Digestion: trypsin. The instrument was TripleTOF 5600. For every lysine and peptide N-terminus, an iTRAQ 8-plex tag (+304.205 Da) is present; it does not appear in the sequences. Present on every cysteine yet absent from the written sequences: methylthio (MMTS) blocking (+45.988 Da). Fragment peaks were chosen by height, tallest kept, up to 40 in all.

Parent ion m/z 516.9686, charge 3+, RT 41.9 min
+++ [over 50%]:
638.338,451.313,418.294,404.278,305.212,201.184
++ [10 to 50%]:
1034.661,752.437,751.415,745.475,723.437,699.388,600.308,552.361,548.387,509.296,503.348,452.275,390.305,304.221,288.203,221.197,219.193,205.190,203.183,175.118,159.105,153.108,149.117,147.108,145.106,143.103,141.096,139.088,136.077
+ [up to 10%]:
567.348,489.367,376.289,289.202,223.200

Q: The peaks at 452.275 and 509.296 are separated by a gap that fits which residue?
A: Gap of 57.021 observed, consistent with residue mass 57.021 for glycine (G).

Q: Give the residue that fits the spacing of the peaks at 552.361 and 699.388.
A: The match is methionine (M) with oxidation: gap 147.027, residue mass 147.035.

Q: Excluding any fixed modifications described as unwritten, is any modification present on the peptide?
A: Yes. To be listed: oxidation on M6.

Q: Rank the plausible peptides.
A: FGELVM(+15.99)TK (prob. 99%)

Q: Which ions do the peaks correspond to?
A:
451.313: y1
552.361: y2
699.388: y3
452.275: b1
509.296: b2
638.338: b3
751.415: b4

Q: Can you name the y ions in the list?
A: y1, y2 and y3.